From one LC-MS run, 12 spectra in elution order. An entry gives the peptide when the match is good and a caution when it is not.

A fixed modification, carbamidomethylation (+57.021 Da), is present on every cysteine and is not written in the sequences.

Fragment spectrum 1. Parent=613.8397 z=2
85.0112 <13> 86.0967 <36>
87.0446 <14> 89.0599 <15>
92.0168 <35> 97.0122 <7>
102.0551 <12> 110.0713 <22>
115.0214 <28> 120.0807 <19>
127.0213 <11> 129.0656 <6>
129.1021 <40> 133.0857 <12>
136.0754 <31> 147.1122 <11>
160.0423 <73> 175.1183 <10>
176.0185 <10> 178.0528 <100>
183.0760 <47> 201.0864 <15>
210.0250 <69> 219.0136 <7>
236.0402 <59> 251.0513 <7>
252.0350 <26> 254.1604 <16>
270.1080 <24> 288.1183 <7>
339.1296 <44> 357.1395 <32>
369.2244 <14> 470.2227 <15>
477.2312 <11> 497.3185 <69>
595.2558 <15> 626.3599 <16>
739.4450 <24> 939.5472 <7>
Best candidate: [Acetyl]-SASSLLEPRPK
Probability: 99%
Ion assignments:
m/z 86.0967: L/I immonium
m/z 102.0551: a1
m/z 129.1021: y1-H2O
m/z 147.1122: y1
m/z 183.0760: b2-H2O
m/z 201.0864: b2
m/z 270.1080: b3-H2O
m/z 288.1183: b3
m/z 357.1395: b4-H2O
m/z 470.2227: b5-H2O
m/z 497.3185: y4
m/z 626.3599: y5
m/z 739.4450: y6

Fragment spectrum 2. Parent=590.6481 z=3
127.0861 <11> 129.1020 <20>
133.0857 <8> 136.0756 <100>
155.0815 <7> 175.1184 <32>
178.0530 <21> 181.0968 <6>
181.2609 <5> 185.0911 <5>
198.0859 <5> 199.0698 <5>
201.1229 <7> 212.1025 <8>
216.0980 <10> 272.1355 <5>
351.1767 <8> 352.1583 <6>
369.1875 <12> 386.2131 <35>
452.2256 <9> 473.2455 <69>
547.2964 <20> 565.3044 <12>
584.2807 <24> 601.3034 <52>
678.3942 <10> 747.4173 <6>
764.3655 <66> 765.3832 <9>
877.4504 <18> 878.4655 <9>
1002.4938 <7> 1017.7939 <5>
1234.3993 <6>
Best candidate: VNHTILSQLYQSPNR
Probability: 99%
Ion assignments:
m/z 136.0756: Y immonium
m/z 175.1184: y1
m/z 185.0911: internal-SP
m/z 198.0859: internal-SQ-H2O
m/z 201.1229: internal-LS
m/z 212.1025: internal-PN
m/z 216.0980: internal-SQ
m/z 272.1355: y2-NH3
m/z 351.1767: b3
m/z 369.1875: y3-NH3
m/z 386.2131: y3
m/z 452.2256: b4
m/z 473.2455: y4
m/z 547.2964: b5-H2O
m/z 565.3044: b5
m/z 584.2807: y5-NH3
m/z 601.3034: y5
m/z 678.3942: b6
m/z 747.4173: b7-H2O
m/z 764.3655: y6
m/z 877.4504: y7

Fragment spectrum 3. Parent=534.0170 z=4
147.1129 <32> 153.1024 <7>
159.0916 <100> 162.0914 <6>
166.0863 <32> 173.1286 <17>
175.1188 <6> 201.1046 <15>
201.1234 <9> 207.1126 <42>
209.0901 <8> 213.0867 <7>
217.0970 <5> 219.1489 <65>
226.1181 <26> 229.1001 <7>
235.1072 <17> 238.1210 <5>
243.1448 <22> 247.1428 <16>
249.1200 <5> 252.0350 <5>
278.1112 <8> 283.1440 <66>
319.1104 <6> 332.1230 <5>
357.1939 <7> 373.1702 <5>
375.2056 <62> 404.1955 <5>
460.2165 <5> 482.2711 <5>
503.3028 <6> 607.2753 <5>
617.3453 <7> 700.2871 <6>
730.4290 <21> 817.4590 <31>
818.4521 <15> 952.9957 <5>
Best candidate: VFSFKDEYNWSLNKPMK
Probability: 90%
Ion assignments:
m/z 147.1129: y1
m/z 159.0916: W immonium
m/z 173.1286: internal-SL-CO
m/z 201.1046: internal-PM-CO
m/z 201.1234: internal-SL
m/z 207.1126: internal-FS-CO
m/z 217.0970: internal-FS-H2O
m/z 219.1489: a2
m/z 229.1001: internal-PM
m/z 235.1072: internal-FS
m/z 243.1448: internal-NK
m/z 247.1428: b2
m/z 278.1112: internal-YN
m/z 357.1939: y3-H2O
m/z 373.1702: internal-KDE
m/z 375.2056: y3
m/z 503.3028: y4
m/z 617.3453: y5
m/z 730.4290: y6
m/z 817.4590: y7

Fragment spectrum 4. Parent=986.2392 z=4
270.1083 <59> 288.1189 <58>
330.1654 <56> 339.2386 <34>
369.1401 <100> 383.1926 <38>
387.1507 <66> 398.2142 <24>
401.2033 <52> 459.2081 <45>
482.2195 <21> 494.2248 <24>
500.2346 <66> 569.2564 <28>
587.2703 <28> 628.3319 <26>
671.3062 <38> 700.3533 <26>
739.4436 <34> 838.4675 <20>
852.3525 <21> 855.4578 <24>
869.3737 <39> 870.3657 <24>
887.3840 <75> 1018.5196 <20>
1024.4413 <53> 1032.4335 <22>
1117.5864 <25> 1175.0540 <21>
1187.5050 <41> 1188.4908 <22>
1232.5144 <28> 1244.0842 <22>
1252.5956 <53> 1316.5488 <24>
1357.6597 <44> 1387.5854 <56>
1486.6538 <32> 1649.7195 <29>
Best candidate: SIEEQLGTEIKPIPSSIDKNLYVAEYHSESGENKH
Probability: 90%
Ion assignments:
m/z 270.1083: internal-GTE-H2O
m/z 288.1189: internal-GTE
m/z 330.1654: b3
m/z 339.2386: internal-IKP
m/z 369.1401: internal-EEQ-H2O
m/z 387.1507: internal-EEQ
m/z 398.2142: y3
m/z 401.2033: internal-LGTE
m/z 459.2081: b4
m/z 500.2346: internal-IEEQ
m/z 569.2564: b5-H2O
m/z 587.2703: b5
m/z 628.3319: internal-PSSIDK
m/z 671.3062: y6
m/z 700.3533: b6
m/z 855.4578: b16^2
m/z 869.3737: y8-H2O
m/z 870.3657: y8-NH3
m/z 887.3840: y8
m/z 1024.4413: y9
m/z 1187.5050: y10
m/z 1244.0842: y22-NH3^2
m/z 1252.5956: y22^2
m/z 1316.5488: y11
m/z 1357.6597: y24^2
m/z 1387.5854: y12
m/z 1486.6538: y13
m/z 1649.7195: y14

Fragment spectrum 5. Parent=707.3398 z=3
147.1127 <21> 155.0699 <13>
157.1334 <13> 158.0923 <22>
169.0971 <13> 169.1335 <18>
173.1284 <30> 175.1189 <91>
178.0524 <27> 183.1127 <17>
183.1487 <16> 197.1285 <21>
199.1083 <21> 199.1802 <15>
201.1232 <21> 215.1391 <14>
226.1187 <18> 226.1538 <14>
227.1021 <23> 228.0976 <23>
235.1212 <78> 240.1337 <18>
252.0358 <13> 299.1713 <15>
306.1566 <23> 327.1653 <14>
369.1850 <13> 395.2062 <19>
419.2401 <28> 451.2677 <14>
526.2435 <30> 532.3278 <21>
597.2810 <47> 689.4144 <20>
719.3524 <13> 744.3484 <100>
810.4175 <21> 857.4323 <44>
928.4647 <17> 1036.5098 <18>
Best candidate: SGTVEPHELNQAIFAMGYR
Probability: 90%
Ion assignments:
m/z 158.0923: y1-NH3
m/z 173.1284: internal-TV-CO
m/z 175.1189: y1
m/z 183.1127: internal-TV-H2O
m/z 199.1083: internal-EP-CO
m/z 201.1232: internal-TV
m/z 227.1021: internal-EP
m/z 228.0976: b3-H2O
m/z 327.1653: b4-H2O
m/z 395.2062: y3
m/z 526.2435: y4
m/z 597.2810: y5
m/z 744.3484: y6
m/z 857.4323: y7
m/z 928.4647: y8

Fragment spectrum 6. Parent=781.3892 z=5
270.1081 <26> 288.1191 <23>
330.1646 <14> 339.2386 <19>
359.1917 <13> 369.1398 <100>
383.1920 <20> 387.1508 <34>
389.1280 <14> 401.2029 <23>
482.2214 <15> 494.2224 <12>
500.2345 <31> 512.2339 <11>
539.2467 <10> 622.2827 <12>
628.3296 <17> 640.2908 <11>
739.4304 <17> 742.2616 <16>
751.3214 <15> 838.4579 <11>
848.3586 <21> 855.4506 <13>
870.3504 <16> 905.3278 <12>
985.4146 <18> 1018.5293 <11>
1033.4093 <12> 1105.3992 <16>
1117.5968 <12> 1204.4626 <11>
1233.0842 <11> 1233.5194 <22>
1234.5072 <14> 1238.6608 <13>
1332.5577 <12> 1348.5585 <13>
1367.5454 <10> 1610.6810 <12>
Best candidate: SIEEQLGTEIKPIPSSIDKNLYVAEYHSESGEDKP
Probability: 60%
Other possibilities: other - 40%
Ion assignments:
m/z 330.1646: b3
m/z 359.1917: y3
m/z 848.3586: y8
m/z 855.4506: b16^2
m/z 985.4146: y9
m/z 1233.0842: y22^2
m/z 1348.5585: y12
m/z 1610.6810: y14

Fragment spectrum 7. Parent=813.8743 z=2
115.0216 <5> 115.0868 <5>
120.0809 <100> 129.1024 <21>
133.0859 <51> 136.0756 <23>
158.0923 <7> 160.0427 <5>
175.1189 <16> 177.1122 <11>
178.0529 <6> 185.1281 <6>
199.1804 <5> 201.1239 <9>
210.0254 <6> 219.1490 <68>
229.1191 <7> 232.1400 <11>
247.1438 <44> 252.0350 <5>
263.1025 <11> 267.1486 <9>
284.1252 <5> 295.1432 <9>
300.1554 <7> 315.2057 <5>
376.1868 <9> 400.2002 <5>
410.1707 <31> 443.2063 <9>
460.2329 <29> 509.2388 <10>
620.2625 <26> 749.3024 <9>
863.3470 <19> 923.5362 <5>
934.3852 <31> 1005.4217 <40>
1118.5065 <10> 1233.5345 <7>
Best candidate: VFFDIAANECPMGR
Probability: 99%
Ion assignments:
m/z 120.0809: F immonium
m/z 158.0923: y1-NH3
m/z 175.1189: y1
m/z 185.1281: internal-IA
m/z 201.1239: internal-DI-CO
m/z 219.1490: a2
m/z 229.1191: internal-DI
m/z 232.1400: y2
m/z 247.1438: b2
m/z 263.1025: internal-FD
m/z 267.1486: internal-FF-CO
m/z 295.1432: internal-FF
m/z 300.1554: internal-DIA
m/z 376.1868: internal-FDI
m/z 410.1707: internal-FFD
m/z 443.2063: y4-NH3
m/z 460.2329: y4
m/z 509.2388: b4
m/z 620.2625: y5
m/z 749.3024: y6
m/z 863.3470: y7
m/z 934.3852: y8
m/z 1005.4217: y9
m/z 1118.5065: y10
m/z 1233.5345: y11

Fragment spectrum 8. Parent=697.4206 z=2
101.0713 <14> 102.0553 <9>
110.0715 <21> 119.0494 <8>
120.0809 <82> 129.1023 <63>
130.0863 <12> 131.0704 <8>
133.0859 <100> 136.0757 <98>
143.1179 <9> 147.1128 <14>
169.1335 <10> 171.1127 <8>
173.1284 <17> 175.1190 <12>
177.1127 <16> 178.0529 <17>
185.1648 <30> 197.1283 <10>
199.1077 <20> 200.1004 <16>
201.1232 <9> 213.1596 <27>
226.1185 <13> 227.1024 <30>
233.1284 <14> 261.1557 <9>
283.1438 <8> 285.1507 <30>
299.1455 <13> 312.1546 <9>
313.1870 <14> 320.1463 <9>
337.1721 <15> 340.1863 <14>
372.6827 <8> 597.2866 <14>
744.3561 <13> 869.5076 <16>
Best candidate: VLAQLPVDLQLGK
Probability: 90%
Ion assignments:
m/z 101.0713: Q immonium
m/z 129.1023: y1-H2O
m/z 130.0863: y1-NH3
m/z 147.1128: y1
m/z 185.1648: a2
m/z 213.1596: b2
m/z 869.5076: y8

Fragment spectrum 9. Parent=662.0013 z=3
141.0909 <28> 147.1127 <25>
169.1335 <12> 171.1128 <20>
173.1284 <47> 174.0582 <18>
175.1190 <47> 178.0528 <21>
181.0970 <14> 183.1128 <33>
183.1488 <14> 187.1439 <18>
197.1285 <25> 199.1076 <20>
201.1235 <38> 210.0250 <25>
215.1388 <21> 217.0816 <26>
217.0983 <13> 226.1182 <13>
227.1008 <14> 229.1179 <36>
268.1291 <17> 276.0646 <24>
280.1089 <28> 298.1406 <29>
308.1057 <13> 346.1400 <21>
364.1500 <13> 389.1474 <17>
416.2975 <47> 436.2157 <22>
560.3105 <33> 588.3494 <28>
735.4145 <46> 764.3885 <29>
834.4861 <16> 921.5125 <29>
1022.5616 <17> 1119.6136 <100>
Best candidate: IDCFSEIPTSVFGDKLR
Probability: 99%
Ion assignments:
m/z 171.1128: internal-PT-CO
m/z 175.1190: y1
m/z 181.0970: internal-PT-H2O
m/z 199.1076: internal-PT
m/z 201.1235: a2
m/z 217.0816: internal-SE
m/z 229.1179: b2
m/z 276.0646: internal-DC
m/z 280.1089: internal-CF-CO
m/z 308.1057: internal-CF
m/z 346.1400: internal-FSE-H2O
m/z 364.1500: internal-FSE
m/z 389.1474: b3
m/z 416.2975: y3
m/z 560.3105: y10^2
m/z 588.3494: y5
m/z 735.4145: y6
m/z 834.4861: y7
m/z 921.5125: y8
m/z 1022.5616: y9
m/z 1119.6136: y10

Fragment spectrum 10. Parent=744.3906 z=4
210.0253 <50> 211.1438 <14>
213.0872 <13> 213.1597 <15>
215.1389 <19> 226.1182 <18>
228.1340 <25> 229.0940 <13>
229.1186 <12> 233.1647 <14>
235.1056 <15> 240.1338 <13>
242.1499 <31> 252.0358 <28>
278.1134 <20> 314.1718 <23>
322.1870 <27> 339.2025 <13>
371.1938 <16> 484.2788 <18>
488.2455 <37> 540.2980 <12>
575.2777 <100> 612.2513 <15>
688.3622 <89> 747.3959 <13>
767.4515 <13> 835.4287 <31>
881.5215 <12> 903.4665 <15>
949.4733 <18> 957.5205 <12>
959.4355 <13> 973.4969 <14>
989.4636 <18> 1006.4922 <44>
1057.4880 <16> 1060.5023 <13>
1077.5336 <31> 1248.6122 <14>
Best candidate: AVAELVQVAGHPDVVINNAAGNFISPSER
Probability: 90%
Ion assignments:
m/z 213.0872: internal-PD
m/z 213.1597: internal-LV
m/z 228.1340: internal-VQ
m/z 229.0940: internal-NN
m/z 242.1499: b3
m/z 314.1718: internal-AEL
m/z 371.1938: b4
m/z 484.2788: b5
m/z 488.2455: y4
m/z 575.2777: y5
m/z 688.3622: y6
m/z 835.4287: y7
m/z 949.4733: y8
m/z 989.4636: y9-NH3
m/z 1006.4922: y9
m/z 1060.5023: y10-NH3
m/z 1077.5336: y10

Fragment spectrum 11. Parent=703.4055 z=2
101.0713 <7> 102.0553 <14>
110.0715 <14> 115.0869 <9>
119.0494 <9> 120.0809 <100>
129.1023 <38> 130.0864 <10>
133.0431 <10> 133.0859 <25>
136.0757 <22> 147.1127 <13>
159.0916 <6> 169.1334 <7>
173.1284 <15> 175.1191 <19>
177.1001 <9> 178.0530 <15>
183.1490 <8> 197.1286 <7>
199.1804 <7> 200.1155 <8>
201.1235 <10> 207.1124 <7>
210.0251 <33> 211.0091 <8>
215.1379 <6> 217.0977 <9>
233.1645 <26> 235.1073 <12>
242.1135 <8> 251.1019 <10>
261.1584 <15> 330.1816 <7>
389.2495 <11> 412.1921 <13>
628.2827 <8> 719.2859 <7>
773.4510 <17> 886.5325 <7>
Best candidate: IFSATLGLVDITR
Probability: 90%
Ion assignments:
m/z 120.0809: F immonium
m/z 175.1191: y1
m/z 233.1645: a2
m/z 261.1584: b2
m/z 330.1816: b3-H2O
m/z 389.2495: y3
m/z 773.4510: y7
m/z 886.5325: y8

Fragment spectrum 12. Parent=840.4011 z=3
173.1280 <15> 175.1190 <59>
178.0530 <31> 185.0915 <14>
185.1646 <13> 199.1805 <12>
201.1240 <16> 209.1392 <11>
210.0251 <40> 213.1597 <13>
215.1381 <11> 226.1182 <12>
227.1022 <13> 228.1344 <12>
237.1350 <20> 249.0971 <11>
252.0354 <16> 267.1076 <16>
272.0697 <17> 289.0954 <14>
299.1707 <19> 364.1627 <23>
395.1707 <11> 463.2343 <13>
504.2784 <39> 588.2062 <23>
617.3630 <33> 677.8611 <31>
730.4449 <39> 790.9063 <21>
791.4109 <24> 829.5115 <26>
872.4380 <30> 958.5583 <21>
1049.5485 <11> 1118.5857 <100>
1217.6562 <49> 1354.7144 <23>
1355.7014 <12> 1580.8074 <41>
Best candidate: AVQCTTDYPEHVCEVLLSLER
Probability: 99%
Ion assignments:
m/z 173.1280: internal-LS-CO
m/z 175.1190: y1
m/z 185.1646: internal-VL-CO
m/z 201.1240: internal-LS
m/z 209.1392: internal-HV-CO
m/z 213.1597: internal-VL
m/z 227.1022: internal-PE
m/z 228.1344: internal-VQ
m/z 237.1350: internal-HV
m/z 249.0971: internal-EH-H2O
m/z 267.1076: internal-EH
m/z 289.0954: internal-QC
m/z 299.1707: b3
m/z 364.1627: internal-PEH
m/z 504.2784: y4
m/z 617.3630: y5
m/z 677.8611: y11^2
m/z 730.4449: y6
m/z 790.9063: y13^2
m/z 791.4109: y13^2 M+1
m/z 829.5115: y7
m/z 872.4380: y14^2
m/z 958.5583: y8
m/z 1118.5857: y9
m/z 1217.6562: y10
m/z 1354.7144: y11
m/z 1580.8074: y13

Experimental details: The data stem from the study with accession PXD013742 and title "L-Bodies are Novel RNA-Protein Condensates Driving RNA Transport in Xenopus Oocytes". Species sampled: Xenopus laevis. Conditions of this sample: material: oocyte lysate, cross-linked, size-exclusion void-volume fractions; time: stage II oocyte. Proteolysis was carried out with trypsin. What were the spectra measured on? Q Exactive.